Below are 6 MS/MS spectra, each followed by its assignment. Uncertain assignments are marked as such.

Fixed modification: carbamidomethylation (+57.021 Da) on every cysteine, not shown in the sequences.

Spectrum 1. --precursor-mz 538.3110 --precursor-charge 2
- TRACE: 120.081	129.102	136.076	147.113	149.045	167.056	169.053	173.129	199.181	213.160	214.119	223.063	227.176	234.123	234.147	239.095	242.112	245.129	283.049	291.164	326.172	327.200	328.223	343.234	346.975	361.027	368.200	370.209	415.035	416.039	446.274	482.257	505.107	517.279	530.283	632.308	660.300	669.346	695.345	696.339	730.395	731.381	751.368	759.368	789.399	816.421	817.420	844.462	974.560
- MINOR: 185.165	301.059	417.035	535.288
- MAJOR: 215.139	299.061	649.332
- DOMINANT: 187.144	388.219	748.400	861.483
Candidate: TLIVNFPGSK
ID confidence: secure, 99%
Annotated peaks: 147.113 is y1; 234.147 is y2; 291.164 is y3; 388.219 is y4; 535.288 is y5; 649.332 is y6; 748.400 is y7; 861.483 is y8; 974.560 is y9; 215.139 is b2; 328.223 is b3; 129.102 is y1-H2O; 370.209 is y4-H2O; 517.279 is y5-H2O; 632.308 is y6-NH3; 730.395 is y7-H2O; 844.462 is y8-NH3; 187.144 is a2; 185.165 is internal IV-CO; 199.181 is internal LI-CO; 213.160 is internal IV; 214.119 is internal VN; 227.176 is internal LI; 242.112 is internal PGS; 245.129 is internal FP; 327.200 is internal IVN; 120.081 is F immonium

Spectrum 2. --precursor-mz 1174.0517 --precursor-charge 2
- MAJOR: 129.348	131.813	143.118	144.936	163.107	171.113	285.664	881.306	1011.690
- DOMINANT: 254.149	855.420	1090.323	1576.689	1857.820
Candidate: GLTFAGPQSFDELESEDLYTK
ID confidence: uncertain, 60%
Annotated peaks: 855.420 is y7; 1857.820 is y16; 171.113 is b2; 254.149 is b3-H2O; 143.118 is a2

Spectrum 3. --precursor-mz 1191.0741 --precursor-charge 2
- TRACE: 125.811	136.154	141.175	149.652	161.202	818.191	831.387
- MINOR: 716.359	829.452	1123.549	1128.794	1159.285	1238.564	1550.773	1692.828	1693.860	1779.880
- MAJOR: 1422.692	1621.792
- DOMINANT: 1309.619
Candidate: TAEQATSAAQIADMYLAQDQVR
ID confidence: probable, 90%
Annotated peaks: 716.359 is y6; 829.452 is y7; 1123.549 is y9; 1238.564 is y10; 1309.619 is y11; 1422.692 is y12; 1550.773 is y13; 1621.792 is y14; 1692.828 is y15; 1779.880 is y16; 831.387 is b9

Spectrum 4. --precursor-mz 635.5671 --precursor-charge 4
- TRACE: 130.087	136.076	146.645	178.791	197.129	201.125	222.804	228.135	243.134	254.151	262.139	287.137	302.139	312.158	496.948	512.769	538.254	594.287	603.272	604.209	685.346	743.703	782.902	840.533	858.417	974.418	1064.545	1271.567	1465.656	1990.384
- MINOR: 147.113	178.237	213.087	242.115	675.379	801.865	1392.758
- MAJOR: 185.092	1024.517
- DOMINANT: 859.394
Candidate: DPVTGQLILHYSQIDPSHFEDK
ID confidence: probable, 90%
Annotated peaks: 147.113 is y1; 262.139 is y2; 538.254 is y4; 859.394 is y7; 287.137 is y7+++; 974.418 is y8; 1465.656 is y12; 801.865 is y13++; 858.417 is y14++; 213.087 is b2; 312.158 is b3; 130.087 is y1-NH3; 185.092 is a2; 197.129 is internal PV; 201.125 is internal VT; 136.076 is Y immonium

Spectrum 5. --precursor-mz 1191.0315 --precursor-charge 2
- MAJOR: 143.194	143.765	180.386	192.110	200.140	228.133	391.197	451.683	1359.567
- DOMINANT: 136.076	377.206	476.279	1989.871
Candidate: NLYQFLEDHDEEEGWVTEK
ID confidence: uncertain, 60%
Annotated peaks: 377.206 is y3; 476.279 is y4; 228.133 is b2; 391.197 is b3; 200.140 is a2; 136.076 is Y immonium

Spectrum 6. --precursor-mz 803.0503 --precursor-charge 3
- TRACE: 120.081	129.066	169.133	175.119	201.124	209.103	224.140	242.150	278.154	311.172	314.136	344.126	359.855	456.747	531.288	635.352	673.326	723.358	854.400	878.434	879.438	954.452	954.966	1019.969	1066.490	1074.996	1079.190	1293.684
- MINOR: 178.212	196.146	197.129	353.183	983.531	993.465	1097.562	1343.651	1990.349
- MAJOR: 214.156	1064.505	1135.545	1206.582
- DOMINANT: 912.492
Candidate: QIQMTVFDTHAAADQDEFLAR
ID confidence: probable, 90%
Annotated peaks: 175.119 is y1; 635.352 is y5; 878.434 is y7; 993.465 is y8; 1135.545 is y10; 1206.582 is y11; 242.150 is b2; 1064.505 is b9; 1343.651 is b12; 1074.996 is y19-NH3++; 224.140 is b2-H2O; 353.183 is b3-NH3; 214.156 is a2; 201.124 is internal TV; 209.103 is internal HA; 120.081 is F immonium; 879.438 is y7 13C

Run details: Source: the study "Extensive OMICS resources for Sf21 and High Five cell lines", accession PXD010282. The study covers Spodoptera frugiperda and Trichoplusia ni. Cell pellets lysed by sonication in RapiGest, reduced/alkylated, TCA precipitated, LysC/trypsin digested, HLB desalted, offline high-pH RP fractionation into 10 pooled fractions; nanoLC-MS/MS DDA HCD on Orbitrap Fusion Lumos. Cleavage enzyme: trypsin. Charge deconvolution was applied to those fragments whose charge was readable.